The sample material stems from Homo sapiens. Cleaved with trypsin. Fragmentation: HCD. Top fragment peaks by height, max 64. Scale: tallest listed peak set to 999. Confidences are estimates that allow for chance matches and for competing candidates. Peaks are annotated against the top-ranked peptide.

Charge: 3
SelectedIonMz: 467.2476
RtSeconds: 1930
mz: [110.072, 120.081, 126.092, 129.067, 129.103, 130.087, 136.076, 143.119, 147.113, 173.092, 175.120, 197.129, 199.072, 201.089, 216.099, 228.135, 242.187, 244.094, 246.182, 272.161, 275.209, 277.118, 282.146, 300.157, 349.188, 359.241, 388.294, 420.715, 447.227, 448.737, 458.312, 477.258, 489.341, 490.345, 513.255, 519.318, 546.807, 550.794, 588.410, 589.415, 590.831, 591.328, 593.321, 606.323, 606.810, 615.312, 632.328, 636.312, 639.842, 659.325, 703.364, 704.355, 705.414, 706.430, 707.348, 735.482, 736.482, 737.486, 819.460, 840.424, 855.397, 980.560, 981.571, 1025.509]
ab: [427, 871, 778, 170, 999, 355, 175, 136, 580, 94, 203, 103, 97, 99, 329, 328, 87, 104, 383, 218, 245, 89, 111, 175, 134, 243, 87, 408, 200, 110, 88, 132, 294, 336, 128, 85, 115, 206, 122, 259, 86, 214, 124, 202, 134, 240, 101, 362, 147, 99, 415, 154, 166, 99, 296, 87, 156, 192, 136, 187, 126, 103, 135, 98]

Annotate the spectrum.
y1 147.113
y2 246.182
y5 632.328
y6 703.364
y7 840.424
y7^2+ 420.715
y8^2+ 477.258
y9^2+ 550.794
y10^2+ 615.312
b2 300.157
b3 447.227
b5^2+ 349.188
b7^2+ 448.737
b8 1025.509
b8^2+ 513.255
y1-18 129.103
y1-17 130.087
b2-18 282.146
a1 143.119
a2 272.161
internal-EF 277.118
immonium H 110.072
immonium F 120.081

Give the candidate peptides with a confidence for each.
  [Acetyl]-KEFLHAQEEVK: very strong, 99%

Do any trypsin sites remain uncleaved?
1 missed, following K1.

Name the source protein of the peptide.
26S proteasome regulatory subunit 6B (PSMC4, P43686), residues 70 to 80.